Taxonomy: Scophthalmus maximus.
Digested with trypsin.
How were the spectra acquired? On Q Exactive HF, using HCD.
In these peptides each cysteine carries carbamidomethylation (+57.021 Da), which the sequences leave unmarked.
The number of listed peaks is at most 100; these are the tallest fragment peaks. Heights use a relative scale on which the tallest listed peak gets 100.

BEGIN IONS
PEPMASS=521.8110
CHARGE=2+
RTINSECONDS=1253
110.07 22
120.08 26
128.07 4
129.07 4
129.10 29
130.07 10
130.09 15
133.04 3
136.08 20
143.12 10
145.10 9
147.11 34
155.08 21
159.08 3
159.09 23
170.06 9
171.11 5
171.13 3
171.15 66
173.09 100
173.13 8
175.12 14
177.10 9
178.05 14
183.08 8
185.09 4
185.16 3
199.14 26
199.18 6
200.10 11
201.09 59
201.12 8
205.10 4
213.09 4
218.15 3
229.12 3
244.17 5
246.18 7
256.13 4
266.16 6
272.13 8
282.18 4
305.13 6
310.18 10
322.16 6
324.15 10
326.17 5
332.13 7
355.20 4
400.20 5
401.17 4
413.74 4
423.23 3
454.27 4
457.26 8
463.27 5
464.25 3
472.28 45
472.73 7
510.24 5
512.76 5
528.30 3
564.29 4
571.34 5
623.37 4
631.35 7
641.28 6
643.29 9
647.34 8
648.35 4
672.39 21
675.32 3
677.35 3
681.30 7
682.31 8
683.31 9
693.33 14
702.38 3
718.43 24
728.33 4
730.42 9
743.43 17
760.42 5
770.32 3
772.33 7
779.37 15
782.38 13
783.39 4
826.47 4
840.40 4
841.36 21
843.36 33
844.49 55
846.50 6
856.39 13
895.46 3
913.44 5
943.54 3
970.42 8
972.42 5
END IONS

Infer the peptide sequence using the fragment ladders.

Given a precursor m/z of 521.8110 and a charge of 2+, the neutral mass equals 1041.607 Da.

Beginning at water plus a proton (19.018), read the y ions from the C-terminus:
y1 147.11: +128.09 = K
y2 246.18: +99.07 = V
y? 672.39: +426.21 = a gap, left open
y? 743.43: +71.04 = A
y? 844.49: +101.06 = T
y? 943.54: +99.05 = V
Difference between MH+ and the last y ion: 99.07 = V

The b ladder begins at 1.007 (a proton) and is read from the N-terminus:
b2 199.14: +198.13 = a gap consistent with V + V
b? 472.28: +273.14 = a gap, left open
b? 571.34: +99.06 = V

Given the precursor mass, the b ion at 472.28 and the y ion at 672.39 break bonds that are 101.05 apart: T
Given the precursor mass, the b ion at 571.34 and the y ion at 246.18 break bonds that are 226.10 apart: a gap consistent with E + P

Reading, N- to C-terminus: VVTATV{226.10}VK (unresolved stretches are given as masses).

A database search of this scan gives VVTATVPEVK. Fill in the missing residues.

- PE: calculated 226.095, observed 226.10
The whole peptide comes to 1041.607 Da, against 1041.607 measured.

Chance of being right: 99%
Marked peaks: 129.10 (y1-H2O) | 130.09 (y1-NH3) | 147.11 (y1) | 171.15 (a2) | 199.14 (b2) | 246.18 (y2) | 282.18 (b3-H2O) | 326.17 (int(VPE)) | 413.74 (y8-H2O 2+) | 454.27 (b5-H2O) | 463.27 (y9-H2O 2+) | 472.28 (b5) | 571.34 (b6) | 672.39 (y6) | 743.43 (y7) | 826.47 (y8-H2O) | 844.49 (y8) | 943.54 (y9)